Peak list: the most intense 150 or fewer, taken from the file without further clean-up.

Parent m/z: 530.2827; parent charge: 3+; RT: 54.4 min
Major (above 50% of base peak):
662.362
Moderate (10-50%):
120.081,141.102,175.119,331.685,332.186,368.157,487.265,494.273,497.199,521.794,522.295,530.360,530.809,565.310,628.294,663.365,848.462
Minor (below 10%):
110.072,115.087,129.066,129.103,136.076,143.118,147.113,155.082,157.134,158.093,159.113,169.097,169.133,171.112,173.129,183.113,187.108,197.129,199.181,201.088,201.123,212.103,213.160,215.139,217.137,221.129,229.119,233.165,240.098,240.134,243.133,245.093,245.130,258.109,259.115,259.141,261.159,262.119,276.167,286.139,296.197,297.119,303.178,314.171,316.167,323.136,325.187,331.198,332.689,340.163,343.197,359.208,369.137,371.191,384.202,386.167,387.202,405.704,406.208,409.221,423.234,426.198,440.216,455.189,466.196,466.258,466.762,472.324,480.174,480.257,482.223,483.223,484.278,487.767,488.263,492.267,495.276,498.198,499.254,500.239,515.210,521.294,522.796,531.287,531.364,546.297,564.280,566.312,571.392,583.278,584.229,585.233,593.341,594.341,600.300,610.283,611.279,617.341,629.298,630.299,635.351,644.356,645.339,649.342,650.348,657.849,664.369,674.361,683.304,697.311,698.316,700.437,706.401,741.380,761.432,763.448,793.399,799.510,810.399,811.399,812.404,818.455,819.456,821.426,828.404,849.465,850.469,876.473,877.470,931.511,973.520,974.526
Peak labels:
175.119 → y1
276.167 → y2
423.234 → y3
494.273 → y4
565.310 → y5
662.362 → y6
331.685 → y6++
761.432 → y7
848.462 → y8
487.265 → y14+++
258.109 → b2
386.167 → b4
515.210 → b5
628.294 → b6
741.380 → b7
828.404 → b8
158.093 → y1-NH3
259.141 → y2-NH3
644.356 → y6-H2O
645.339 → y6-NH3
593.341 → y11-H2O++
240.098 → b2-H2O
297.119 → b3-H2O
368.157 → b4-H2O
369.137 → b4-NH3
497.199 → b5-H2O
610.283 → b6-H2O
810.399 → b8-H2O
600.300 → a6
129.066 → int. GA
141.102 → int. PA-CO
159.113 → int. SV-CO
169.097 → int. PA
169.133 → int. VP-CO
173.129 → int. IS-CO
183.113 → int. IS-H2O
187.108 → int. SV
197.129 → int. VP
201.088 → int. AE
201.123 → int. IS
215.139 → int. EL-CO
240.134 → int. PAA
243.133 → int. EL
314.171 → int. AEL
371.191 → int. GAEL
387.202 → int. PAAF
120.081 → imm. F
259.115 → b2 iso1
332.186 → y6++ iso1
332.689 → y6++ iso2
495.276 → y4 iso1
498.198 → b5-H2O iso1
566.312 → y5 iso1
611.279 → b6-H2O iso1
629.298 → b6 iso1
630.299 → b6 iso2
663.365 → y6 iso1
664.369 → y6 iso2
811.399 → b8-H2O iso1
812.404 → b8-H2O iso2
849.465 → y8 iso1
850.469 → y8 iso2
Top hit: EQGAELISVPAAFTR, probability 0.99
Mods: none
Chemical formula: C70H113N19O23
Precursor error: +0.4 ppm
Bond coverage: 13 of 14
From protein: Carbon-nitrogen hydrolase family protein (GPY51_21835, A0A6L9JUK4)
Precursor neutral mass: 1587.826 Da

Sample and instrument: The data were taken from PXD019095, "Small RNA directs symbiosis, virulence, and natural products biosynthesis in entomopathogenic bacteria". The sample analysed here came from Photorhabdus laumondii. The proteins underwent trypsin digestion. Measured on Q Exactive.